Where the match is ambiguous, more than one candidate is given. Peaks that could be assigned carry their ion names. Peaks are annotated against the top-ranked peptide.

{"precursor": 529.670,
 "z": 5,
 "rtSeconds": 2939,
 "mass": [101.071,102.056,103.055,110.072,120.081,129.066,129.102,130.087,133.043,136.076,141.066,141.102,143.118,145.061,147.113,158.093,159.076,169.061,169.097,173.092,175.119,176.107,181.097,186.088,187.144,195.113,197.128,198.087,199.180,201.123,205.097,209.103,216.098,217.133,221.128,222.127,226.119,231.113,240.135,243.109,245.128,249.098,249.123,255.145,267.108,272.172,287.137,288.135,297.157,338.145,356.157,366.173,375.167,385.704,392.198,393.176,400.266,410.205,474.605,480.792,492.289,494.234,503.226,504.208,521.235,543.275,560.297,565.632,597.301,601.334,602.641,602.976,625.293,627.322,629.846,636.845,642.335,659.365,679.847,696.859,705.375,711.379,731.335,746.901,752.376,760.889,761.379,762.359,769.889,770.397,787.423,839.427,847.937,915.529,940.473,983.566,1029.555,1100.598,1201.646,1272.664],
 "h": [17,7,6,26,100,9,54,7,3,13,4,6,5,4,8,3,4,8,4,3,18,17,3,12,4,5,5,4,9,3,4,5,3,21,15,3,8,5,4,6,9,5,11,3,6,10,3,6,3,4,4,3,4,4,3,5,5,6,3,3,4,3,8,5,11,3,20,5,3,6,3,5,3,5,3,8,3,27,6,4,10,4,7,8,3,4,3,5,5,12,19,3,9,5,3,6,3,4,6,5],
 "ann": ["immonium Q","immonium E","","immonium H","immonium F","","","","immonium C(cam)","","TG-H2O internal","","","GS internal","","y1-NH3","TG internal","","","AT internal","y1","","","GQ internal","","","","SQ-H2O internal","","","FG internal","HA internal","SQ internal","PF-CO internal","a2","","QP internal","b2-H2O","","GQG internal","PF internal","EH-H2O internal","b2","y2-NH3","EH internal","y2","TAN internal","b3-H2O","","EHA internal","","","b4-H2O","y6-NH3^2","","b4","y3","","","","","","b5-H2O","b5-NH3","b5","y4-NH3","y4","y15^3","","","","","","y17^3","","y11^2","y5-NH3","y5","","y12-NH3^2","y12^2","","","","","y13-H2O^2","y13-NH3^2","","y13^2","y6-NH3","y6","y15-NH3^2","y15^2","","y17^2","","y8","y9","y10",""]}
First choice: FTGSQPFGQGVEHATANKQVC[Carbamidomethyl]KPR - highly likely
Modified residues: carbamidomethylation on C21
Cleavages seen: 17 of 23
Source protein: Thrombospondin-1 (THBS1, P07996)
Residues: 624-647
Species: Homo sapiens
Measured neutral mass: 2643.314 Da
Residues whose order the peaks leave open: F1-T2, G3-S4, P6-F7, G8-Q9, G10-V11, N17-K18

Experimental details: The sample derives from Homo sapiens. Enzymatic digestion was performed using trypsin. Method used for fragmentation: HCD.